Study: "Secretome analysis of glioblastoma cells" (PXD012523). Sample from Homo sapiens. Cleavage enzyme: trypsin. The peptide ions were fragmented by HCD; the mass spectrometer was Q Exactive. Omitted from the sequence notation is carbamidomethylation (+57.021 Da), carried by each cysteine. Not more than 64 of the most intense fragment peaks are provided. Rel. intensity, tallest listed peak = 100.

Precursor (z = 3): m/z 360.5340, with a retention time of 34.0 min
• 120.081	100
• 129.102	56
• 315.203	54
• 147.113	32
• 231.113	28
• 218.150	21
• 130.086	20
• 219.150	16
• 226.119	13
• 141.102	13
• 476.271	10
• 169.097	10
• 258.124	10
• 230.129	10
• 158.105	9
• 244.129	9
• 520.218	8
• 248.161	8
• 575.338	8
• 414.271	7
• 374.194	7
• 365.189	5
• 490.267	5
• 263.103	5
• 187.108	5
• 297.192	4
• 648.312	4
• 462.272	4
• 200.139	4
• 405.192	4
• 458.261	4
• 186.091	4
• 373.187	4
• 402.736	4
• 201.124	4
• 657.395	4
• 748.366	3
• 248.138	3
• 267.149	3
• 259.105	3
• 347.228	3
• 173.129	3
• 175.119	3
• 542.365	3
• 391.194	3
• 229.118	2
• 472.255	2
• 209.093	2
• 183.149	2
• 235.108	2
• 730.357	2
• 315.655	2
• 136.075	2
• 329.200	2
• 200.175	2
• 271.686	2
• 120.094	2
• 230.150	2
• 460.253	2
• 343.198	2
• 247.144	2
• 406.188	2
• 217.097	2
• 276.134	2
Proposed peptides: {"QFFDKVPAK": 0.99}
Modified residues: none | Molecular formula: C52H78N12O13 | Precursor error: -0.9 ppm | Share of listed intensity explained: 74% | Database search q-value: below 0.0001 | From protein: GDNF family receptor alpha-1 (GFRA1, P56159) | Position in protein: 198-206 | Organism: Homo sapiens | Precursor neutral mass: 1078.580 Da | Stretches of unproven order: none
Interpreted peaks: imm(F) at 120.08, y1-H2O at 129.10, y1-NH3 at 130.09, int PA-CO at 141.10, y1 at 147.11, y3++ at 158.11, int PA at 169.10, y2-H2O at 200.14, y2-NH3 at 201.12, y2 at 218.15, int FD-CO at 235.11, int DK at 244.13, a2 at 248.14, b2-H2O at 258.12, b2-NH3 at 259.11, int FD at 263.10, y5++ at 271.69, b2 at 276.13, y3-H2O at 297.19, y3 at 315.20, y6++ at 329.20, int DKV at 343.20, b6-H2O++ at 374.19, y7++ at 402.74, b3-H2O at 405.19, y4 at 414.27, y8++ at 476.27, int FDKV at 490.27, b4-H2O at 520.22, y5 at 542.37, b5-H2O at 648.31, y6 at 657.40, b6-NH3 at 748.37